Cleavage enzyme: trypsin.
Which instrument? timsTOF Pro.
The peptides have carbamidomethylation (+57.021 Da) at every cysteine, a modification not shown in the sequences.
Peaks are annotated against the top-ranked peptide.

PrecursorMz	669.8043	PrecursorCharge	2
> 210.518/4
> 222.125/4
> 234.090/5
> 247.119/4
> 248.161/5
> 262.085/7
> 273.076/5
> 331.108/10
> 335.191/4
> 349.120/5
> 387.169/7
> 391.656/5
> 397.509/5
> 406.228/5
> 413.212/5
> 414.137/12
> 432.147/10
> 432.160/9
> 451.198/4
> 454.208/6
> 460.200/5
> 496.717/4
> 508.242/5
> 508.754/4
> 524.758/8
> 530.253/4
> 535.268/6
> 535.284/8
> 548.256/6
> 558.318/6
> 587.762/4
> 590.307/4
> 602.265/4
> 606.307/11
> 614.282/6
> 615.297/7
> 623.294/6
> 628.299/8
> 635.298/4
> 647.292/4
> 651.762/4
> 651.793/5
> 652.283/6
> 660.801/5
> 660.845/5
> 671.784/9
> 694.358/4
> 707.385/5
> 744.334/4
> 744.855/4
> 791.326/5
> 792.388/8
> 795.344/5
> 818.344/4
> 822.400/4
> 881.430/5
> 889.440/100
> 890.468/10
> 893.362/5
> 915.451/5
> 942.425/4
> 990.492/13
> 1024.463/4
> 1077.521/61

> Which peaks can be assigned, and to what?
m/z 248.161: y(2)+
m/z 406.228: y(4)+
m/z 535.268: y(5)+
m/z 606.307: y(6)+
m/z 792.388: y(7)+
m/z 889.440: y(8)+
m/z 990.492: y(9)+
m/z 1077.521: y(10)+
m/z 262.085: b(2)+
m/z 349.120: b(3)+
m/z 530.253: y(10)-H2O++
m/z 331.108: b(3)-H2O+
m/z 432.160: b(4)-H2O+
m/z 234.090: a(2)+
m/z 660.801: prec-H2O++

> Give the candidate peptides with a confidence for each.
TCSTPWAESATK [0.99]

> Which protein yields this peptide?
Dipeptidase 3 (Dpep3, Q9DA79), residues 221 to 232.